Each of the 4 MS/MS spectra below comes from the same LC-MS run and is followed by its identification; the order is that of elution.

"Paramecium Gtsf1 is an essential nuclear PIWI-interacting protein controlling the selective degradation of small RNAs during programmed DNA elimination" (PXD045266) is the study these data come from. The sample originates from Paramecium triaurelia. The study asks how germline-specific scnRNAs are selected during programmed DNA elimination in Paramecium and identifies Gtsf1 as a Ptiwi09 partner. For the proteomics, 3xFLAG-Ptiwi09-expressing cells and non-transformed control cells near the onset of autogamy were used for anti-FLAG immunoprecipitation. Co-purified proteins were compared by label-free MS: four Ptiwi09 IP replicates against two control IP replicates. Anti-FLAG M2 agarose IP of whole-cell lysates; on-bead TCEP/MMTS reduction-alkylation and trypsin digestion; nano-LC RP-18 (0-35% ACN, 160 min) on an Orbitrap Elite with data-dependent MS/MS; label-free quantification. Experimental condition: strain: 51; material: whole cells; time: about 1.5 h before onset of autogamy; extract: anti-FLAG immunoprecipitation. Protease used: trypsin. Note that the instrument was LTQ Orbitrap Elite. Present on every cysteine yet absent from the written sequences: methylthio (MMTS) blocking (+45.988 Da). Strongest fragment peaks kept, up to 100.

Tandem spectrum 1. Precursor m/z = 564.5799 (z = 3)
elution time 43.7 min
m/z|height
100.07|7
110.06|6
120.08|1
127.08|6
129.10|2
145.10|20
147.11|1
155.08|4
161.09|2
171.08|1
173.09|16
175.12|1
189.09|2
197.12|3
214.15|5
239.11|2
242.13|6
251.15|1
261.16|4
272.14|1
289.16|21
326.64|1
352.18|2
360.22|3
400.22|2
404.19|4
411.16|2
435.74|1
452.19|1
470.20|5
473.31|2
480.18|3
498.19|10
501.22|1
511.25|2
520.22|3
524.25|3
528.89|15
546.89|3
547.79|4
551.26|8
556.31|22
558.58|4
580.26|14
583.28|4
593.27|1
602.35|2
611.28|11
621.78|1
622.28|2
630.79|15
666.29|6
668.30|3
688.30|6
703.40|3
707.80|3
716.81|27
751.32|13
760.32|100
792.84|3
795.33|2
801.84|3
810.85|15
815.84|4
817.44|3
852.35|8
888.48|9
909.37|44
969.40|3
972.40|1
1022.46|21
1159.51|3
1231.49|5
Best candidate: ATSGDTHLGGEDFDNR
Confidence: near certain
Close rivals: n/a
Precursor mass error: -0.3 ppm | Explained intensity: 68% | Precursor neutral mass: 1690.718 Da
What each peak is:
* 175.12 = y1 +R
* 289.16 = y2 +N
* 404.19 = y3 +D
* 551.26 = y4 +F
* 666.29 = y5 +D
* 795.33 = y6 +E
* 852.35 = y7 +G
* 909.37 = y8 +G
* 1022.46 = y9 +L
* 1159.51 = y10 +H
* 580.26 = y10^2
* 630.79 = y11^2 +T
* 688.30 = y12^2 +D
* 716.81 = y13^2 +G
* 760.32 = y14^2 +S
* 810.85 = y15^2 +T
* 173.09 = b2 +AT
* 272.14 = y2-NH3
* 621.78 = y11-H2O^2
* 707.80 = y13-H2O^2
* 751.32 = y14-H2O^2
* 801.84 = y15-H2O^2
* 155.08 = b2-H2O
* 326.64 = b7-H2O^2
* 145.10 = a2
* 558.58 = p-H2O^3
* 161.09 = internal-TS-CO
* 171.08 = internal-TS-H2O
* 189.09 = internal-TS
* 239.11 = internal-TH
* 251.15 = internal-HL
* 411.16 = internal-GDTH
* 120.08 = immonium F

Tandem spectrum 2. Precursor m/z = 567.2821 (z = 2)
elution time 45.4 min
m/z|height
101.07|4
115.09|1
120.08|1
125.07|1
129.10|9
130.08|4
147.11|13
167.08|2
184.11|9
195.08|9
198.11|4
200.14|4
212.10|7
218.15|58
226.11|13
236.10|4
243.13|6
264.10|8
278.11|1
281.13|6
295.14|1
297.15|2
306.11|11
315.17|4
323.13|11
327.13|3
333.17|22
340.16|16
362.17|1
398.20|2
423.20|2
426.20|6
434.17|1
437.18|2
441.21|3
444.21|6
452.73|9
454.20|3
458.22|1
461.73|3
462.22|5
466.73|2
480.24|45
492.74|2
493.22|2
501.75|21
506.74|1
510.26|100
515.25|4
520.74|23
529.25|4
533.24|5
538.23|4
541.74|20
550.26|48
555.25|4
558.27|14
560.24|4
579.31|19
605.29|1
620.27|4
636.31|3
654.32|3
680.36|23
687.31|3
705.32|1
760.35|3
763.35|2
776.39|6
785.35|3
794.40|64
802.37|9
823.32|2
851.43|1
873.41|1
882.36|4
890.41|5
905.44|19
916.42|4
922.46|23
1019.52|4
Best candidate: NPQNTVFDAK
Confidence: near certain
Close rivals: n/a
Precursor mass error: -1.4 ppm | Explained intensity: 67% | Precursor neutral mass: 1132.550 Da
What each peak is:
* 147.11 = y1 +K
* 218.15 = y2 +A
* 480.24 = y4 +FD
* 579.31 = y5 +V
* 680.36 = y6 +T
* 794.40 = y7 +N
* 922.46 = y8 +Q
* 461.73 = y8^2
* 1019.52 = y9 +P
* 510.26 = y9^2
* 212.10 = b2 +NP
* 340.16 = b3 +Q
* 454.20 = b4 +N
* 555.25 = b5 +T
* 654.32 = b6 +V
* 916.42 = b8 +FD
* 129.10 = y1-H2O
* 130.08 = y1-NH3
* 200.14 = y2-H2O
* 315.17 = y3-H2O
* 776.39 = y7-H2O
* 905.44 = y8-NH3
* 452.73 = y8-H2O^2
* 501.75 = y9-NH3^2
* 195.08 = b2-NH3
* 323.13 = b3-NH3
* 437.18 = b4-NH3
* 538.23 = b5-NH3
* 636.31 = b6-H2O
* 184.11 = a2
* 558.27 = p-H2O^2
* 362.17 = internal-VFD
* 441.21 = internal-PQNT
* 101.07 = immonium Q
* 120.08 = immonium F

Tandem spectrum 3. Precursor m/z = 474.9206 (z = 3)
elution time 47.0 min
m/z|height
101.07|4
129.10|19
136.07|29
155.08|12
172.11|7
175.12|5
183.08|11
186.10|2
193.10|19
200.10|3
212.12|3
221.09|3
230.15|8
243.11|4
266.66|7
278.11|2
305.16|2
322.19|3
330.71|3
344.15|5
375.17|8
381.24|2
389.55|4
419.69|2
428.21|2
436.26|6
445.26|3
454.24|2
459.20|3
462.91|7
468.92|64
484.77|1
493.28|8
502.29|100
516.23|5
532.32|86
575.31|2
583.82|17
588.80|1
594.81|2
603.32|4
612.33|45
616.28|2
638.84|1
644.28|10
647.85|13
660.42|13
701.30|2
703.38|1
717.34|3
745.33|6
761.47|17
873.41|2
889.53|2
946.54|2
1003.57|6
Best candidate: QAGYGGQTKPIFR
Confidence: near certain
Close rivals: n/a
Precursor mass error: -1.1 ppm | Explained intensity: 85% | Precursor neutral mass: 1421.740 Da
What each peak is:
* 175.12 = y1 +R
* 322.19 = y2 +F
* 532.32 = y4 +PI
* 266.66 = y4^2
* 660.42 = y5 +K
* 330.71 = y5^2
* 761.47 = y6 +T
* 381.24 = y6^2
* 889.53 = y7 +Q
* 946.54 = y8 +G
* 1003.57 = y9 +G
* 502.29 = y9^2
* 583.82 = y10^2 +Y
* 389.55 = y10^3
* 612.33 = y11^2 +G
* 647.85 = y12^2 +A
* 200.10 = b2 +QA
* 305.16 = y2-NH3
* 436.26 = y7-H2O^2
* 493.28 = y9-H2O^2
* 575.31 = y10-NH3^2
* 603.32 = y11-H2O^2
* 638.84 = y12-H2O^2
* 459.20 = b5-H2O
* 644.28 = b7-H2O
* 745.33 = b8-H2O
* 873.41 = b9-H2O
* 101.07 = a1
* 172.11 = a2
* 468.92 = p-H2O^3
* 193.10 = internal-GY-CO
* 221.09 = internal-GY
* 230.15 = internal-TK
* 243.11 = internal-GGQ
* 278.11 = internal-GYG
* 344.15 = internal-GGQT
* 136.07 = immonium Y

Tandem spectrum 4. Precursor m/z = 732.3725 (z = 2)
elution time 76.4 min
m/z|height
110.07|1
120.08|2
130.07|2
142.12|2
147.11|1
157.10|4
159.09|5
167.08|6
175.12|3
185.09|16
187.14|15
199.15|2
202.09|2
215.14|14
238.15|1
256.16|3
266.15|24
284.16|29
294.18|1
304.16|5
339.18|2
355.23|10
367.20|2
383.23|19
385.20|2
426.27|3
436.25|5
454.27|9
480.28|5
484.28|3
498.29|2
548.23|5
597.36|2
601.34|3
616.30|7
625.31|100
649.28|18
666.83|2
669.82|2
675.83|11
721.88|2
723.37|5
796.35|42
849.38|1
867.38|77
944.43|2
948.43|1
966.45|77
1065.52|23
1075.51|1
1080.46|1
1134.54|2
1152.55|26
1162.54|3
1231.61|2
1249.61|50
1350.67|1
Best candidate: ITPSVVAFTDEER
Confidence: near certain
Close rivals: n/a
Precursor mass error: +0.1 ppm | Explained intensity: 91% | Precursor neutral mass: 1462.730 Da
What each peak is:
* 175.12 = y1 +R
* 304.16 = y2 +E
* 548.23 = y4 +DE
* 649.28 = y5 +T
* 796.35 = y6 +F
* 867.38 = y7 +A
* 966.45 = y8 +V
* 1065.52 = y9 +V
* 1152.55 = y10 +S
* 1249.61 = y11 +P
* 625.31 = y11^2
* 675.83 = y12^2 +T
* 215.14 = b2 +IT
* 498.29 = b5 +PSV
* 597.36 = b6 +V
* 849.38 = y7-H2O
* 948.43 = y8-H2O
* 1134.54 = y10-H2O
* 1231.61 = y11-H2O
* 616.30 = y11-H2O^2
* 666.83 = y12-H2O^2
* 294.18 = b3-H2O
* 480.28 = b5-H2O
* 187.14 = a2
* 723.37 = p-H2O^2
* 157.10 = internal-PS-CO
* 167.08 = internal-PS-H2O
* 185.09 = internal-PS
* 266.15 = internal-PSV-H2O
* 284.16 = internal-PSV
* 383.23 = internal-PSVV
* 454.27 = internal-PSVVA
* 601.34 = internal-PSVVAF
* 120.08 = immonium F